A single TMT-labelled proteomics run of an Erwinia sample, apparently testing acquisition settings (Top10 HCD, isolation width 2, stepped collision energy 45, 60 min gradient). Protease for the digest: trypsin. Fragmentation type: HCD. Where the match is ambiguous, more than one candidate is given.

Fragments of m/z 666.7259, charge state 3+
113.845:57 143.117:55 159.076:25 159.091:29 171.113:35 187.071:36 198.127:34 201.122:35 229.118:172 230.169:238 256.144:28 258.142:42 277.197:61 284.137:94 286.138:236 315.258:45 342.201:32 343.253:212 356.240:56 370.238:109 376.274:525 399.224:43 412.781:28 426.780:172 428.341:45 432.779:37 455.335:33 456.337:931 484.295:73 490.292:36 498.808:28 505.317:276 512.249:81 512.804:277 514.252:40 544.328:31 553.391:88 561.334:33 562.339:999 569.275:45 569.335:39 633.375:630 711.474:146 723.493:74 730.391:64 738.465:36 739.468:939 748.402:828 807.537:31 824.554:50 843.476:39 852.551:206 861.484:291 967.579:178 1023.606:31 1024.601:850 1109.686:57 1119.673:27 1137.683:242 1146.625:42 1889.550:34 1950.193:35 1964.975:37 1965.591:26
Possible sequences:
  (tmt)-LLPWIDGLLDAGEK(tmt): 0.90
Precursor error: -2.2 ppm | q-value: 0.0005 | Stretches of unproven order: none
Peak assignments:
ion	m/z
y1+	376.274
y2+	505.317
y3+	562.339
y4+	633.375
y5+	748.402
y6+	861.484
y9+	1146.625
b1+	343.253
b2+	456.337
b3+	553.391
b4+	739.468
b5+	852.551
b6+	967.579
b7+	1024.601
b8+	1137.683
y3-H2O+	544.328
y5-H2O+	730.391
y6-H2O+	843.476
b8-H2O+	1119.673
a1+	315.258
a2+	428.341
a4+	711.474
a5+	824.554
a8+	1109.686
int. GL-CO	143.117
int. DA-CO	159.076
int. GL	171.113
int. DA	187.071
int. ID-CO	201.122
int. ID	229.118
int. PW-CO	256.144
int. PW	284.137
int. IDG	286.138
int. LLD	342.201
int. IDGL	399.224
int. PWID	512.249
immonium W	159.091
tag ion	230.169